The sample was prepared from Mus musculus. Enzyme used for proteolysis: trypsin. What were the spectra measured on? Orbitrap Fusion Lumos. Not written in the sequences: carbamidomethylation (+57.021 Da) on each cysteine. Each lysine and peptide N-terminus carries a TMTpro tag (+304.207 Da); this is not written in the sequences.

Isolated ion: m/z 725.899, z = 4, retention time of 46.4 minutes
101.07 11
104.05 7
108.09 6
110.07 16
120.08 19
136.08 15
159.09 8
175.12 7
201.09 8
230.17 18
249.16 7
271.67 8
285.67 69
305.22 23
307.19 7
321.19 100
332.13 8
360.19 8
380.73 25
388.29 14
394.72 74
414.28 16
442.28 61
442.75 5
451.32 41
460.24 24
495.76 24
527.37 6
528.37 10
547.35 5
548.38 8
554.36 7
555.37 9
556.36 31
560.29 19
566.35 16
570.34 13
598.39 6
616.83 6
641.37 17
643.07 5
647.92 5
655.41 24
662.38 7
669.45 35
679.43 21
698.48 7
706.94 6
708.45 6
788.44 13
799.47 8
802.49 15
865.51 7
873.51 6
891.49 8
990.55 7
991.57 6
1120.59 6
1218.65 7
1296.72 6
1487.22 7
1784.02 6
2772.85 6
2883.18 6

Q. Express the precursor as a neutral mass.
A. Mass (neutral) 2899.567 Da, computed as (m/z − 1.00728) × 4.

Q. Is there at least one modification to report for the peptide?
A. The answer is no.

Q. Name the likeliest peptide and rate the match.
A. {"HQAFMAELAANKDWLDK": "fairly high"}

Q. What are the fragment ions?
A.
m/z 321.19: b3(2+)
m/z 394.72: b4(2+)
m/z 285.67: b2(2+)
m/z 442.28: b1
m/z 451.32: y1
m/z 460.24: b5(2+)
m/z 495.76: b6(2+)
m/z 305.22: intact tag
m/z 679.43: y3
m/z 120.08: imm F
m/z 560.29: b7(2+)
m/z 641.37: b3
m/z 110.07: imm H
m/z 414.28: a1
m/z 566.35: y2
m/z 788.44: b4
m/z 570.34: b2
m/z 101.07: imm Q
m/z 201.09: internal AE
m/z 799.47: y8(2+)
m/z 159.09: imm W
m/z 332.13: internal MAE
m/z 104.05: imm M
m/z 865.51: y4
m/z 991.57: y12(2+)
m/z 616.83: b8(2+)
m/z 706.94: y6(2+)
m/z 547.35: internal NK

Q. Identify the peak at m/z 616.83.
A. The signal at m/z 616.83 corresponds to b8(2+), namely the first 8 residues (HQAFMAEL), charge 2+.

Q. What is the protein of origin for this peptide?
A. Spectrin beta chain (Sptbn2, Q68FG2), residues 1319 to 1335.

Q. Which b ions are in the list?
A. b1, b2, b3, b4, b5, b6, b7 and b8.